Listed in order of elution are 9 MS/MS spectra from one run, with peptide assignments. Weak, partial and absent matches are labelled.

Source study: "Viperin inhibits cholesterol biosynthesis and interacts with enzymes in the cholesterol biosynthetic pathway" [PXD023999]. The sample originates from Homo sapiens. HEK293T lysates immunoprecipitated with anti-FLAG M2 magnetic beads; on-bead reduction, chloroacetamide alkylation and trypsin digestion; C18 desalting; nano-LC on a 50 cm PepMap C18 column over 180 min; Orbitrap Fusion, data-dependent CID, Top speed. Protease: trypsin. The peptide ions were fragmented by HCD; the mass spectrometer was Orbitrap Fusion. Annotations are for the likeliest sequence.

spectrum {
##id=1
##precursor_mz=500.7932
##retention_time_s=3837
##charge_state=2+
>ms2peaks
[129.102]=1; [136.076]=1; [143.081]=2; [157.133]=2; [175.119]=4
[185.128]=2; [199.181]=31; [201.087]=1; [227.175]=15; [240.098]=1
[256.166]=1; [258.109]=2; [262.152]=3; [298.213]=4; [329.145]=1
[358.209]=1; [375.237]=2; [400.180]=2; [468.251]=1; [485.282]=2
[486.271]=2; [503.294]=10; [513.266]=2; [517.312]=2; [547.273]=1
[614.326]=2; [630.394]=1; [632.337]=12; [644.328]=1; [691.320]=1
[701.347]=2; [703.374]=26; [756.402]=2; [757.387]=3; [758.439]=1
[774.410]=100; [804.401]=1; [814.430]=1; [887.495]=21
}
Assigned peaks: 143.08 AA internal, 157.13 LA-CO internal, 175.12 y1, 185.13 LA internal, 199.18 a2, 201.09 AE internal, 227.18 b2, 240.10 EQ-H2O internal, 256.17 LAA internal, 258.11 EQ internal, 262.15 y2, 298.21 b3, 329.15 AEQ internal, 358.21 y3-NH3, 375.24 y3, 400.18 AAEQ internal, 485.28 y4-H2O, 486.27 y4-NH3, 503.29 y4, 614.33 y5-H2O, 632.34 y5, 703.37 y6, 756.40 y7-H2O, 757.39 y7-NH3, 774.41 y7, 887.50 y8
Best candidate: ILAAEQLSR
Match confidence: very high, 99%
Modifications: none | Molecular formula: C43H77N13O14 | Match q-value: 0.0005 | Source protein: Sterol-4-alpha-carboxylate 3-dehydrogenase, decarboxylating (NSDHL, Q15738) | Precursor neutral mass: 999.572 Da

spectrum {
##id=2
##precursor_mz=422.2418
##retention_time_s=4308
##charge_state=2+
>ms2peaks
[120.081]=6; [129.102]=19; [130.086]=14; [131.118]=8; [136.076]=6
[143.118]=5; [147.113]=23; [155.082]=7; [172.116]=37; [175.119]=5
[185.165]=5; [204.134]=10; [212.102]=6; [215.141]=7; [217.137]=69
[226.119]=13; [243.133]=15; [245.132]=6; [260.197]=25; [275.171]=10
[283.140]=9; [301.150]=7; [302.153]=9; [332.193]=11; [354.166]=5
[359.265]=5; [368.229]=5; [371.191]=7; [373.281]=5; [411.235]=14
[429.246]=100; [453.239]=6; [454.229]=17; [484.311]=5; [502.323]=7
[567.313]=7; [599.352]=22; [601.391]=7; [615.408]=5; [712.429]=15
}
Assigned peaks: 129.10 y1-H2O, 130.09 y1-NH3, 147.11 y1, 155.08 PG internal, 204.13 y2, 217.14 a2, 226.12 PGA internal, 245.13 b2, 275.17 y3, 283.14 PGAG internal, 302.15 b3, 332.19 y4, 429.25 y5, 599.35 y7, 712.43 y8
Best candidate: MIGLPGAGK
Match confidence: very high, 99%
Modifications: none | Molecular formula: C37H66N10O10S | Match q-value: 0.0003 | Source protein: Heterogeneous nuclear ribonucleoprotein U (HNRNPU, Q00839) | Precursor neutral mass: 842.469 Da

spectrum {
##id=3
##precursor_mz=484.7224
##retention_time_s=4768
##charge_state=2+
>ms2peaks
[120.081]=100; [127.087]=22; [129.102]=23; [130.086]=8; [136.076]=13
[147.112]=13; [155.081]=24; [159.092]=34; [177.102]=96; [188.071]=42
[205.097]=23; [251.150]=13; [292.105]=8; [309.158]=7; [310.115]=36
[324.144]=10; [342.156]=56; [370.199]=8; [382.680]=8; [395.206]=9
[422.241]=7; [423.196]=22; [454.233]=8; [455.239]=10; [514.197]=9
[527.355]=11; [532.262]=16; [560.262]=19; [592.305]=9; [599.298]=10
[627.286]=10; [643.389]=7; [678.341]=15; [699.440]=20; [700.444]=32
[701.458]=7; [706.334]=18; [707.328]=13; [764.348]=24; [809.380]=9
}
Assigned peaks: 120.08 immonium F, 159.09 immonium W, 177.10 a2, 205.10 b2, 251.15 HI internal, 310.12 GDH internal, 324.14 y2-H2O, 342.16 y2, 382.68 b7^2, 423.20 GDHI internal, 455.24 y3, 514.20 b5, 592.31 y4, 599.30 a6, 627.29 b6, 707.33 y5, 764.35 b7
Best candidate: GFGDHIHW
Match confidence: very high, 99%
Modifications: none | Molecular formula: C46H57N13O11 | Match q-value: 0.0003 | Source protein: Thioredoxin domain-containing protein 12 (TXNDC12, O95881) | Precursor neutral mass: 967.430 Da

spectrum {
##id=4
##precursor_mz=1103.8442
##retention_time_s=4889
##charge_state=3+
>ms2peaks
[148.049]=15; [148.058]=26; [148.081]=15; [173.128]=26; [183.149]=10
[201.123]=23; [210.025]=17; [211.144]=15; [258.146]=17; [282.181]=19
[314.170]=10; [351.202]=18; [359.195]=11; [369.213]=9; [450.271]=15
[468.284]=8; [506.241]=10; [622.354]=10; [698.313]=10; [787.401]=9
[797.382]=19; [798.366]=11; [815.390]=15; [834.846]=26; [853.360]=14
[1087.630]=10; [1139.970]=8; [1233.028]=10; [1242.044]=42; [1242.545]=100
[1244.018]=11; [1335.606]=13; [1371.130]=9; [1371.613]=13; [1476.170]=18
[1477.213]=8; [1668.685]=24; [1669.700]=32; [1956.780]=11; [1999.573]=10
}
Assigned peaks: 173.13 a2, 183.15 PI-CO internal, 201.12 b2, 211.14 PI internal, 258.15 b3, 282.18 PIA internal, 359.20 b4, 369.21 GTPI internal, 468.28 PIASV internal, 506.24 y4, 622.35 b7-H2O, 834.85 y15^2, 853.36 y7, 1242.55 y24^2, 1335.61 y26^2, 1476.17 y29^2, 1668.69 y15, 1669.70 y15+i
Best candidate: TVGTPIASVPGSTN(+0.98)TGTVPGSEKDSDSMETEEK
Match confidence: moderate, 70%
Other candidates: something unlisted - very low, 30%
Precursor neutral mass: 3308.511 Da

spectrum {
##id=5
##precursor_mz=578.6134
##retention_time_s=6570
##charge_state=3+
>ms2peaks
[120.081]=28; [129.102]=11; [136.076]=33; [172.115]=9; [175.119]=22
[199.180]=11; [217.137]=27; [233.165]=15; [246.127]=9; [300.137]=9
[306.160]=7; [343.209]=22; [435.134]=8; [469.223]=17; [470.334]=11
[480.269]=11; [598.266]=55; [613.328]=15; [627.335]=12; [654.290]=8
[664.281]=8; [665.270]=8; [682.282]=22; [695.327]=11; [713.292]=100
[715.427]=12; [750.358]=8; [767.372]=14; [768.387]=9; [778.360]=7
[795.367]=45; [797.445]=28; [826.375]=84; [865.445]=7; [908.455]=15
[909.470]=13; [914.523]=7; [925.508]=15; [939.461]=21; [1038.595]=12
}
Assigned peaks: 136.08 immonium Y, 175.12 y1, 300.14 b2-NH3, 306.16 y2, 469.22 y3, 598.27 y4, 654.29 a5, 664.28 b5-H2O, 682.28 b5, 713.29 y5, 767.37 a6, 795.37 b6, 826.38 y6, 908.46 b7, 939.46 y7
Best candidate: (+57.02)-MKDSYLILDEYMR
Match confidence: moderate, 70%
Other candidates: something unlisted - very low, 30%
Precursor neutral mass: 1732.818 Da

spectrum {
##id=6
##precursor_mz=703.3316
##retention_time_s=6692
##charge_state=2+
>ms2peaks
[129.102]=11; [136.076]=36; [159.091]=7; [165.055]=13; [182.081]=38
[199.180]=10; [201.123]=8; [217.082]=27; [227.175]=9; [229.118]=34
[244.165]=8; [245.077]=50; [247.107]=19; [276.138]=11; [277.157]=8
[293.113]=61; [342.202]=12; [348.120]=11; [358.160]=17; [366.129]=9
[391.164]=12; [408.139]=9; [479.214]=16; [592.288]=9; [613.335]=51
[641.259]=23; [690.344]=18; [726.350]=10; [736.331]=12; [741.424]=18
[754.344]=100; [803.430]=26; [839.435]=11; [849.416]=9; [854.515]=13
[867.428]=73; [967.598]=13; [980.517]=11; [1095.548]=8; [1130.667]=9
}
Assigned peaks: 136.08 immonium Y, 182.08 y1, 199.18 LI-CO internal, 201.12 LD-CO internal, 217.08 DE-CO internal, 227.18 LI internal, 229.12 LD internal, 245.08 DE internal, 276.14 b2, 277.16 YL internal, 293.11 y2-H2O, 342.20 ILD internal, 348.12 DSY-H2O internal, 358.16 LDE internal, 366.13 DSY internal, 391.16 b3, 408.14 y3-H2O, 479.21 DSYL internal, 641.26 b5, 690.34 b6-CH4SO, 726.35 a6, 736.33 b6-H2O, 754.34 b6, 803.43 b7-CH4SO, 839.44 a7, 849.42 b7-H2O, 867.43 b7, 980.52 b8, 1095.55 b9
Best candidate: M(+15.99)KDSYLILDEY
Match confidence: very high, 99%
Modifications: oxidation on M1 | Molecular formula: C63H96N12O22S | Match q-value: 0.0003 | Source protein: S-adenosylmethionine-dependent nucleotide dehydratase RSAD2 (RSAD2, Q8WXG1) | Precursor neutral mass: 1404.649 Da

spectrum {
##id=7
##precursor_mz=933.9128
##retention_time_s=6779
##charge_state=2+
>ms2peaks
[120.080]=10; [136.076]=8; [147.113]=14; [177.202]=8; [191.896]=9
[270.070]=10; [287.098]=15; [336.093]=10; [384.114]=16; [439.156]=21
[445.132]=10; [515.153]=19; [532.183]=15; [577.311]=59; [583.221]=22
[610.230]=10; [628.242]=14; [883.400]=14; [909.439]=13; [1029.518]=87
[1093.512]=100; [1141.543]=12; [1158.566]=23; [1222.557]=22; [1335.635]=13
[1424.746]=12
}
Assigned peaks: 120.08 immonium F, 147.11 y1, 270.07 b3-NH3, 287.10 b3, 384.11 b4-NH3, 515.15 b5-NH3, 532.18 b5, 577.31 y4, 628.24 b6-NH3, 909.44 y7, 1029.52 y9-CH4SO, 1093.51 y9, 1222.56 y10, 1335.64 y11
Best candidate: NGDNMLEPSANM(+15.99)PWFK
Match confidence: high, 90%
Modifications: oxidation on M12 | Molecular formula: C81H119N21O26S2 | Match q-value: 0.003 | Precursor neutral mass: 1865.811 Da

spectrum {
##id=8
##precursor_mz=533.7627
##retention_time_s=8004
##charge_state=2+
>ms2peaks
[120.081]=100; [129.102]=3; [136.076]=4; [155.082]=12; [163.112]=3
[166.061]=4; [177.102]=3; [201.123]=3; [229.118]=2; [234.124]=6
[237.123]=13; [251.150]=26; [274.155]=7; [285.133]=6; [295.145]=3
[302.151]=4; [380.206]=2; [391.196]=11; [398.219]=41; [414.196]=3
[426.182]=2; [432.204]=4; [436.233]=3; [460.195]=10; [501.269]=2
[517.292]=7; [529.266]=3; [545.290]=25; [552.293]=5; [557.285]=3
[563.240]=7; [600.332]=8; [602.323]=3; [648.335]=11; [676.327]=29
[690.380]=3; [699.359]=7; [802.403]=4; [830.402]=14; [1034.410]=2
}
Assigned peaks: 120.08 immonium F, 155.08 PG internal, 237.12 y2, 251.15 b2, 285.13 HF internal, 295.15 FF internal, 302.15 PGF internal, 380.21 b3-H2O, 391.20 y4, 398.22 b3, 426.18 FFM internal, 432.20 HFF internal, 517.29 a4, 545.29 b4, 563.24 HFFM internal, 648.34 a5, 676.33 b5, 802.40 a7, 830.40 b7
Best candidate: LHFFMPGFA
Match confidence: very high, 98%
Modifications: none | Molecular formula: C54H71N11O10S | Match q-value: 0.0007 | Precursor neutral mass: 1065.511 Da

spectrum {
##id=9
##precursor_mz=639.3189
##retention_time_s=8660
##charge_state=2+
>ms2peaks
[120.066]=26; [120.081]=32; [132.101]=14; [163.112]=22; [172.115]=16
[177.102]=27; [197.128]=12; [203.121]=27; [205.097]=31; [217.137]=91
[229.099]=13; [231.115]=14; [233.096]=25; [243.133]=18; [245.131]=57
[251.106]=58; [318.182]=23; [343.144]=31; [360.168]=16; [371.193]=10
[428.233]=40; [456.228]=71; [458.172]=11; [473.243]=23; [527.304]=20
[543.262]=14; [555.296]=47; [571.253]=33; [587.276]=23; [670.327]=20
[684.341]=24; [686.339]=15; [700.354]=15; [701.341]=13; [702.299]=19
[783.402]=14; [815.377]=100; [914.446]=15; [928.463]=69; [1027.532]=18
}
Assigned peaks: 120.07 y1, 203.12 VM-CO internal, 217.14 a2, 229.10 PM internal, 231.12 VM internal, 233.10 y2-H2O, 245.13 b2, 251.11 y2, 343.14 PMGG internal, 456.23 PMGGI internal, 473.24 b4, 555.30 PMGGIV internal, 701.34 b6, 815.38 b8, 928.46 b9, 1027.53 b10
Best candidate: MLLDPMGGIVMT
Match confidence: very high, 99%
Modifications: none | Molecular formula: C55H96N12O16S3 | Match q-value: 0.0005 | Source protein: T-complex protein 1 subunit gamma (CCT3, P49368) | Precursor neutral mass: 1276.623 Da